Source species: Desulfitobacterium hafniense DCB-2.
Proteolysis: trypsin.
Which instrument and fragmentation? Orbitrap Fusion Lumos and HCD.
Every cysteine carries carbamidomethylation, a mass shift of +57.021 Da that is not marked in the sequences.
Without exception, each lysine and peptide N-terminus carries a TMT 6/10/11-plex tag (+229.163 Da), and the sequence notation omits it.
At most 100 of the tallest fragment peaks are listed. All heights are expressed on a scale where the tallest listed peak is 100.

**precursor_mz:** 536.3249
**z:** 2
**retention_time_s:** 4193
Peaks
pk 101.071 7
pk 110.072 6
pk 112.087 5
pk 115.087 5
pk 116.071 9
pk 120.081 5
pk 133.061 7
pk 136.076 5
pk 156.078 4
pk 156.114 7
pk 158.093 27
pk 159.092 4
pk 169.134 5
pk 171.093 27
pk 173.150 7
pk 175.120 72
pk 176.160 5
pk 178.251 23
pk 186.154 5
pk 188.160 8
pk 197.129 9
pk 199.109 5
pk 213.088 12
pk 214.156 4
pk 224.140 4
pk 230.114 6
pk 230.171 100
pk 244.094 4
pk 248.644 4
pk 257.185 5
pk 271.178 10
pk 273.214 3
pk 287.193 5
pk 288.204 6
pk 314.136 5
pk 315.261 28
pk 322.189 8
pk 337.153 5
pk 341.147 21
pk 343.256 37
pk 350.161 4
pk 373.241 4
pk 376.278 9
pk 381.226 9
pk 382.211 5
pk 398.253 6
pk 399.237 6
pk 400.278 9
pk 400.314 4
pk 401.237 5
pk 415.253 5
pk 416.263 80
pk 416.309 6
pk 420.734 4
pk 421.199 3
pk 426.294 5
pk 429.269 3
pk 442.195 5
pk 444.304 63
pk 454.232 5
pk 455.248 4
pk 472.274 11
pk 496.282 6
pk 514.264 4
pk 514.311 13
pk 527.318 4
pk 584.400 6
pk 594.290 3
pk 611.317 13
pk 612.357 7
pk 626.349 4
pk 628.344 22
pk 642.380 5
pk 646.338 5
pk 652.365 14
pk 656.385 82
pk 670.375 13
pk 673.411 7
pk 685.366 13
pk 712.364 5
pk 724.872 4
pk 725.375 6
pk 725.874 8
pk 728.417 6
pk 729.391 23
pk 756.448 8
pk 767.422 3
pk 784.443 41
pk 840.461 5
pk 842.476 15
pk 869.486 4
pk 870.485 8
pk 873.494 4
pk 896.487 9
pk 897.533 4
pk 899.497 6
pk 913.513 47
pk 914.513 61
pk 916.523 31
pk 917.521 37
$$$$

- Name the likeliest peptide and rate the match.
  ITPDQLR
Confidence: 95%

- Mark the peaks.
  * 101.071 = Q immonium
* 112.087 = R-NH3 immonium
* 158.093 = y1-NH3
* 175.120 = y1
* 199.109 = internal TP
* 213.088 = internal PD
* 230.171 = cleaved tag
* 244.094 = internal DQ
* 271.178 = y2-NH3
* 288.204 = y2
* 314.136 = internal TPD
* 315.261 = a1
* 341.147 = internal PDQ
* 343.256 = b1
* 398.253 = y3-H2O
* 399.237 = y3-NH3
* 416.263 = y3
* 416.309 = a2
* 426.294 = b2-H2O
* 442.195 = internal TPDQ
* 444.304 = b2
* 454.232 = internal PDQL
* 514.264 = y4-NH3
* 527.318 = precursor-H2O²⁺
* 611.317 = y5-NH3
* 628.344 = y5
* 656.385 = b4
* 712.364 = y6-NH3
* 729.391 = y6
* 756.448 = a5
* 767.422 = b5-NH3
* 784.443 = b5
* 897.533 = b6

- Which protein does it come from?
  ATP-dependent helicase/deoxyribonuclease subunit B (addB, B8FXD8), residues 133 to 139.

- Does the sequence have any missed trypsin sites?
  None present.